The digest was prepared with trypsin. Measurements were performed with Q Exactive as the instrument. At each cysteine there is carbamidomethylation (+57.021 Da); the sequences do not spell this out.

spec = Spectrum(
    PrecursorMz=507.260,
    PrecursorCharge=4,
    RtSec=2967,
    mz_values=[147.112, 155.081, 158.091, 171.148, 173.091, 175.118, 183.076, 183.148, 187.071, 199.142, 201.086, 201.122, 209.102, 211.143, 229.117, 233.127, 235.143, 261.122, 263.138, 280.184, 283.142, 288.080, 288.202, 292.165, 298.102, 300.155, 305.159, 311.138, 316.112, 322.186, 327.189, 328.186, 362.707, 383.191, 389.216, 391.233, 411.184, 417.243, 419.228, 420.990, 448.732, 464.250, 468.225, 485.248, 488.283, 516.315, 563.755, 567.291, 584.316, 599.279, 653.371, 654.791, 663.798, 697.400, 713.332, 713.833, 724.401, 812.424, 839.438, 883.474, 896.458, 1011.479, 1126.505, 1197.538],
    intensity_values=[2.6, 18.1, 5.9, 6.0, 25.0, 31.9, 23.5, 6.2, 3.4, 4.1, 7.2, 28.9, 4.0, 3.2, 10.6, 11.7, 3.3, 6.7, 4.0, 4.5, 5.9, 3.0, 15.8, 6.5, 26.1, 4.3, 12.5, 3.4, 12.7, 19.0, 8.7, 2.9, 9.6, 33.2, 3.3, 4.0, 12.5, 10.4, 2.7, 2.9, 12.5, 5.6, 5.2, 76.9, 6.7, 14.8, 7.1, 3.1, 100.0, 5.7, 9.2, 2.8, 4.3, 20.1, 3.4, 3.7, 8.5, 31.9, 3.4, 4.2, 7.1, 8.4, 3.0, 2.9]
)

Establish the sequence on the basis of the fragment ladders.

Converting the precursor at m/z 507.260 (4+) to neutral mass gives 2025.011 Da.

y ladder from the C-terminus, baseline water + proton = 19.018:
y1 175.118: +156.100 = R
y2 288.202: +113.084 = L/I
y3 417.243: +129.041 = E
y4 516.315: +99.072 = V
y5 653.371: +137.056 = H
y6 724.401: +71.030 = A
y7 839.438: +115.037 = D
y8 896.458: +57.020 = G
y9 1011.479: +115.021 = a mass that would fit D
y10 1126.505: +115.026 = D
y11 1197.538: +71.033 = A
Remainder from the last y ion to MH+: 828.48 = a gap, not read here

Combined: [828.48 Da]AD[115.021 Da]GDAHVELR. These steps give only the mass of each gap. I and L are not distinguished.

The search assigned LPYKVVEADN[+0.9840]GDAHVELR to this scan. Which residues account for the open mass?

Gap 828.48 -> LPYKVVE (828.475)
Gap 115.021 -> N[+0.9840] (115.027)
The whole peptide comes to 2025.017 Da, against 2025.011 measured.

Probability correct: 99%
Assigned peaks:
175.118 → y1
298.102 → internal-EAD-H2O
288.202 → y2
516.315 → y4
316.112 → internal-EAD
448.732 → y8++
417.243 → y3
362.707 → y6++
653.371 → y5
327.189 → y5++
724.401 → y6
1011.479 → y9
563.755 → y10++
896.458 → y8
488.283 → internal-PYKV
183.148 → a2
158.091 → y1-NH3
599.279 → y11++
663.798 → y12++
300.155 → internal-VEA
391.233 → internal-YKV
713.833 → y13++ isotope
839.438 → y7
713.332 → y13++
389.216 → internal-PYK
211.143 → b2
1126.505 → y10
288.080 → internal-DN[+0.9840]G
1197.538 → y11
328.186 → internal-VVE
654.791 → y12-H2O++